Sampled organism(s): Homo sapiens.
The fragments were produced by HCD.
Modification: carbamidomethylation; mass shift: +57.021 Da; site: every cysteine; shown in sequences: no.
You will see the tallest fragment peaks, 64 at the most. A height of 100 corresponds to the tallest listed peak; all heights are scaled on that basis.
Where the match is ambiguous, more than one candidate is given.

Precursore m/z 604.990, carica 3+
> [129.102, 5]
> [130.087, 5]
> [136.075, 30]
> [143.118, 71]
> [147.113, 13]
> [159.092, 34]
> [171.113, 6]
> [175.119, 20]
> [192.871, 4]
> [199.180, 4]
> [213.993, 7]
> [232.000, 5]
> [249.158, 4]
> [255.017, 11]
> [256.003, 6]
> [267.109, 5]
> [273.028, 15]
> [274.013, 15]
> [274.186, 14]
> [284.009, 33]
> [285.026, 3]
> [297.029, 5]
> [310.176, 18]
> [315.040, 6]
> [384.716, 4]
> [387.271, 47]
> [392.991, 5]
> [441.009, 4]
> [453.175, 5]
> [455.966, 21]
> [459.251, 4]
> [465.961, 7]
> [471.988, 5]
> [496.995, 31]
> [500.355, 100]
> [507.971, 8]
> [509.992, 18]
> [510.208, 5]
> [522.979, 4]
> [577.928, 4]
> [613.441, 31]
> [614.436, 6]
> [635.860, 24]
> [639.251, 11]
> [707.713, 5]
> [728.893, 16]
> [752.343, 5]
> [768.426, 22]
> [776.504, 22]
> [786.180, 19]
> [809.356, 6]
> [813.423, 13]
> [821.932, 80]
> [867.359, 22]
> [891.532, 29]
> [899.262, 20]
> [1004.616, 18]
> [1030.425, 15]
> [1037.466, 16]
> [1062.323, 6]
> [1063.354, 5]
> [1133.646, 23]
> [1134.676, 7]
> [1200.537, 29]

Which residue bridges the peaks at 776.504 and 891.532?
The peaks are 115.028 apart, matching aspartate (D) with residue mass 115.027.

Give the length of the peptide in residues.
Peptide length = 15 residues.

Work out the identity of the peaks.
y1 +R = 175.119 | y2 +V = 274.186 | y3 +L = 387.271 | y4 +L = 500.355 | y5 +I = 613.441 | y6 +Y = 776.504 | y7 +D = 891.532 | y8 +I = 1004.616 | y9 +E = 1133.646 | y10²⁺ +H = 635.860 | y12²⁺ +GE = 728.893 | y13²⁺ +W = 821.932 | b2 +GI = 171.113 | b7 = 809.356 | b9 +ID = 1037.466 | b10 +Y = 1200.537 | y13-NH3²⁺ = 813.423 | a2 = 143.118 | int(EH) = 267.109 | int(GEHE) = 453.175 | int(WGEH) = 510.208 | immonium Y = 136.075 | immonium W = 159.092

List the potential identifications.
GIWGEHEIDYILLVR (secure, 99%)